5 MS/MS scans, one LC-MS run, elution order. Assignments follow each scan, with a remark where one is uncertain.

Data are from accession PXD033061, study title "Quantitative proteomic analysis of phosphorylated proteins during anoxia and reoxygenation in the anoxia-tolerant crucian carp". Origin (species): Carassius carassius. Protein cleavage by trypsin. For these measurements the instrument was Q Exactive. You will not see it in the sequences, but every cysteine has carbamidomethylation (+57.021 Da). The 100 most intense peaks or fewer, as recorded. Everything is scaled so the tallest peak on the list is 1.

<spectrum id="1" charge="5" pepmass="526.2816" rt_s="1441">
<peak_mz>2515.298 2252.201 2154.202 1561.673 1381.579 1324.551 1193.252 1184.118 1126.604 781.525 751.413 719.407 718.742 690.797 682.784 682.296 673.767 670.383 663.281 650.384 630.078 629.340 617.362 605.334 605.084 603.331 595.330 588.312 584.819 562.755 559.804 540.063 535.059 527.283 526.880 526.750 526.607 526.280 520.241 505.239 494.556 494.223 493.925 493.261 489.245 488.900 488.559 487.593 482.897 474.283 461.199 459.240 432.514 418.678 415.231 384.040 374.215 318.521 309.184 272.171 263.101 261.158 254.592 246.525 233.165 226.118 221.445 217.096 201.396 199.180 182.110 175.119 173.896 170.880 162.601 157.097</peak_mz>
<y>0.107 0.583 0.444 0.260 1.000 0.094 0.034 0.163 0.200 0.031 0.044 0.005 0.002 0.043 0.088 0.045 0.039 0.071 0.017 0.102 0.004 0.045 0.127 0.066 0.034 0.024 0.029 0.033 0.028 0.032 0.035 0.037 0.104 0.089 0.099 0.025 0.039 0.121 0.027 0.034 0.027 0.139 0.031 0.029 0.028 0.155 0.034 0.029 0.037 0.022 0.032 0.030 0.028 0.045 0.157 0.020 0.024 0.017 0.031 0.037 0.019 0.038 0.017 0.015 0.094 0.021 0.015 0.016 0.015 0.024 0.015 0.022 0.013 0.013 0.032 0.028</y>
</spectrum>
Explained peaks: nothing assigned
Sequences that fit: no confident match
Precursor neutral mass: 2626.372 Da

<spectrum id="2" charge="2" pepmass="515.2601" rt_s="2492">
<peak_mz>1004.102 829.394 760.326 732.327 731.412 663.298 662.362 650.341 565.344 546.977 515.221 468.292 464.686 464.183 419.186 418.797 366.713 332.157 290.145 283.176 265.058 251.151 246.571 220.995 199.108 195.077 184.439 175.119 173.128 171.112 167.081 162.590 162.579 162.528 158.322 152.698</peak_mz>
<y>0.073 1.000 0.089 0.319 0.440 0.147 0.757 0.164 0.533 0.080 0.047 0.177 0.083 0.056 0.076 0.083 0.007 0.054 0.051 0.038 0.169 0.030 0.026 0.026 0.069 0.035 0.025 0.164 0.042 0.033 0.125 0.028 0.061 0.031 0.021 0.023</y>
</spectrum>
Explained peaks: [(829.394, "y7"), (565.344, "y5"), (731.412, "y7-H3PO4"), (468.292, "y4"), (265.058, "internal-PS[+79.9663]"), (175.119, "y1"), (173.128, "a2"), (283.176, "y5^2")]
Sequences that fit:
- LSPS[+79.9663]PPPVR: 65%
Precursor neutral mass: 1028.506 Da

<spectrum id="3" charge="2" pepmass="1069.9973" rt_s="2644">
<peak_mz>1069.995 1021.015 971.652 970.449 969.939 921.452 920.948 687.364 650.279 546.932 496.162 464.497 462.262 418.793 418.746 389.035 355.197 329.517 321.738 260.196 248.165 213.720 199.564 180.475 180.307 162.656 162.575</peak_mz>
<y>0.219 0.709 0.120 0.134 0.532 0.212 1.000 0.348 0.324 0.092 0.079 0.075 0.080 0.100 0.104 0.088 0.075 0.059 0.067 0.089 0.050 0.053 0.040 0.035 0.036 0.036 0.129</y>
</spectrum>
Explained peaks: nothing assigned
Sequences that fit: unknown
Precursor neutral mass: 2137.980 Da

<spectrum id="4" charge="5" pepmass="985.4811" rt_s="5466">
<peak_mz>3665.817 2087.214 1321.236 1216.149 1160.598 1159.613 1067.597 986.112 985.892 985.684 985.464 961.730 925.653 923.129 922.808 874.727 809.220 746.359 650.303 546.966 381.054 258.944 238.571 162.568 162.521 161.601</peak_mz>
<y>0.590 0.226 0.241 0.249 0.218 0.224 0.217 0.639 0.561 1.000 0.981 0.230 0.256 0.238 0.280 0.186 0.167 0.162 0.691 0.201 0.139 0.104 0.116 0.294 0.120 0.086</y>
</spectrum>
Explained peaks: nothing assigned
Sequences that fit: not identified
Precursor neutral mass: 4922.369 Da

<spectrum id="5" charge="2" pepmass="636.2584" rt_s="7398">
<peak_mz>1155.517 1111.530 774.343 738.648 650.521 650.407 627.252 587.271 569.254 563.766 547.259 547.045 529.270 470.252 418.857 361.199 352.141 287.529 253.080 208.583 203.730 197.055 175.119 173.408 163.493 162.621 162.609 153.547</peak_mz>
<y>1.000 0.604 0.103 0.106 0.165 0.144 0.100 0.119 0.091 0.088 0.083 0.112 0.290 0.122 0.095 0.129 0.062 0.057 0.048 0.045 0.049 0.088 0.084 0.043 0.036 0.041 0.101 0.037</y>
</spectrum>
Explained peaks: nothing assigned
Sequences that fit: unassigned
Precursor neutral mass: 1270.502 Da